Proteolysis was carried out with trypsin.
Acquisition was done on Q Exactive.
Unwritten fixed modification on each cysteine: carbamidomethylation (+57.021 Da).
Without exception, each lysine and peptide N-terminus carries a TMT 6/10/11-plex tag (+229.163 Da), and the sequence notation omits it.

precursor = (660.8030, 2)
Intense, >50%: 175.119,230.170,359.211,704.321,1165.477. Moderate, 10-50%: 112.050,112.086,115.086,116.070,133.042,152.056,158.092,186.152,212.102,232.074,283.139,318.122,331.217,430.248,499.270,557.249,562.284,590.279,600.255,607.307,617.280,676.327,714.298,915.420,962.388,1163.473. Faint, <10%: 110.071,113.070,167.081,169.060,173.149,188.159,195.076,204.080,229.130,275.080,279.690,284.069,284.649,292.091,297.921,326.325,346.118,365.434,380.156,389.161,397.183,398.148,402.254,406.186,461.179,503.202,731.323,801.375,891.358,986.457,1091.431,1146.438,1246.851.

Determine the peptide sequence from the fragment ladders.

Precursor m/z 660.8030 at 2+ works out to 1319.591 Da neutral mass.

For the y series, read from the C-terminus and start from water plus a proton (19.018):
y1 175.119: +156.101 = R
y3 406.186: +231.067 = tentatively A + C(+57.02), order unknown
y5 617.280: +211.094 = tentatively N + P, order unknown
y6 731.323: +114.043 = N
y7 891.358: +160.035 = C(+57.02)
y8 962.388: +71.030 = A
Remainder from the last y ion to MH+: 358.21 = E with the terminal +229.16

Stepping through the b ions from the N-terminus, beginning from a proton (1.007):
b1 359.211: +358.204 = E with the terminal +229.16
b2 430.248: +71.037 = A
b3 590.279: +160.031 = C(+57.02)
b4 704.321: +114.042 = N
b5 801.375: +97.054 = P
b6 915.420: +114.045 = N
b7 986.457: +71.037 = A
From the last b ion to the whole peptide (MH+ - H2O): 316.13 = tentatively C(+57.02) + R, order unknown

Across the two ladders, b 986.457 to the complement of y 175.119: 160.03 = C(+57.02)

Calculated mass 1319.591 Da; matched peptide EACNPNACR.

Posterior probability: 0.99
Explained peaks: 112.086 imm R-NH3; 133.042 imm C(cam); 158.092 y1-NH3; 175.119 y1; 204.080 internal-AC-CO; 212.102 internal-NP; 230.170 cleaved tag; 232.074 internal-AC; 275.080 internal-CN; 283.139 internal-PNA; 318.122 y2-NH3; 331.217 a1; 346.118 internal-ACN; 359.211 b1; 389.161 y3-NH3; 397.183 internal-NPNA; 402.254 a2; 406.186 y3; 430.248 b2; 503.202 y4-NH3; 562.284 a3; 590.279 b3; 600.255 y5-NH3; 617.280 y5; 676.327 a4; 704.321 b4; 714.298 y6-NH3; 731.323 y6; 801.375 b5; 891.358 y7; 915.420 b6; 962.388 y8; 986.457 b7